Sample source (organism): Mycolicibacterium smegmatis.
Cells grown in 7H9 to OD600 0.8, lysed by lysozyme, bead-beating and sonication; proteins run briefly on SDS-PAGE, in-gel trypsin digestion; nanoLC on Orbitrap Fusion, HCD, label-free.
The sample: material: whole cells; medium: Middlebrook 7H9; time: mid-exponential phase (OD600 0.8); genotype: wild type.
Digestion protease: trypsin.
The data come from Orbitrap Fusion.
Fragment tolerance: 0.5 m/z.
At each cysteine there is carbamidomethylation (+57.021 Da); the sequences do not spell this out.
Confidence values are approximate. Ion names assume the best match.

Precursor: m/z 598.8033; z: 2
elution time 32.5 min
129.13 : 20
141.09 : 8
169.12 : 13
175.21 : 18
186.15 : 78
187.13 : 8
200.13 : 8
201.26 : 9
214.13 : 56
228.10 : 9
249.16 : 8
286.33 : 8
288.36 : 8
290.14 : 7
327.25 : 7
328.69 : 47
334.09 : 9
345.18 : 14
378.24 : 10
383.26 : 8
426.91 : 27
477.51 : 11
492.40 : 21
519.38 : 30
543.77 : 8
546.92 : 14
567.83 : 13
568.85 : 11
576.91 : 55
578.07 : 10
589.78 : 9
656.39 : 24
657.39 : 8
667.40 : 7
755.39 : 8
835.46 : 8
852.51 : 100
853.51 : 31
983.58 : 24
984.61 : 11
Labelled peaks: y7 (852.51); a2 (186.15); b2 (214.13); y5 2+ (328.69); y7 13C (853.51); y4 (519.38); y7 2+ (426.91); y8 (983.58); y5 (656.39); y8 2+ (492.40); y1 (175.21); b3 (345.18); y8 13C (984.61); y6 2+ (378.24); precursor-H2O 2+ (589.78); y5 13C (657.39); y6 (755.39); y7-NH3 (835.46); b3-H2O (327.25)
Sequence: NVMPVHGTWR
Confidence: secure, 99%
Could also be: -
Mods: none
Theoretical neutral mass: 1195.5920 Da
Error: +0.0 ppm
Share of listed intensity explained: 68%
Bond coverage: 6 of 9
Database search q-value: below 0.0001
Measured neutral mass: 1195.592 Da